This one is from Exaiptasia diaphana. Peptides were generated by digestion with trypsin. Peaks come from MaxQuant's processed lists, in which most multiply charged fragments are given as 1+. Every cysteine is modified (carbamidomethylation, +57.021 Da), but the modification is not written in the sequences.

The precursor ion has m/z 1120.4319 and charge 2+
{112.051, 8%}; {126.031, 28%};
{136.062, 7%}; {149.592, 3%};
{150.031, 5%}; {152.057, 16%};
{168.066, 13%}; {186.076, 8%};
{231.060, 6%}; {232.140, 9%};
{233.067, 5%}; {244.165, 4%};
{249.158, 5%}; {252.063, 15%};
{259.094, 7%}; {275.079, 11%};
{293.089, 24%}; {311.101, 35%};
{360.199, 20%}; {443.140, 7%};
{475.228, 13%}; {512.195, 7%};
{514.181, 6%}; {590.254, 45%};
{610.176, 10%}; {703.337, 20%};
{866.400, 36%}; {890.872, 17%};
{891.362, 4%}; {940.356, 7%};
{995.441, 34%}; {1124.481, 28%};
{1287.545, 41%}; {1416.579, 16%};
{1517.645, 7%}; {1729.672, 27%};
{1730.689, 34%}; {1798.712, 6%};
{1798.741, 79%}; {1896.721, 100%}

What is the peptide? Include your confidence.
DDIPS[+79.9663]DTEYEEYIDDQGR (prob. 98%)

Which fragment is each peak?
231.06 → b2
232.14 → y2
259.09 → internal EE
360.20 → y3
475.23 → y4
590.25 → y5
610.18 → internal PS[+79.9663]DTE
703.34 → y6
866.40 → y7
940.36 → y15-NH3++
995.44 → y8
1124.48 → y9
1287.55 → y10
1416.58 → y11
1517.65 → y12
1798.74 → y15-H3PO4
1896.72 → y15

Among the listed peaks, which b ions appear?
b2.

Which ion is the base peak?
m/z 1896.721 is labelled y15, which refers to the last 15 residues (PSDTEYEEYIDDQGR), charge 1+.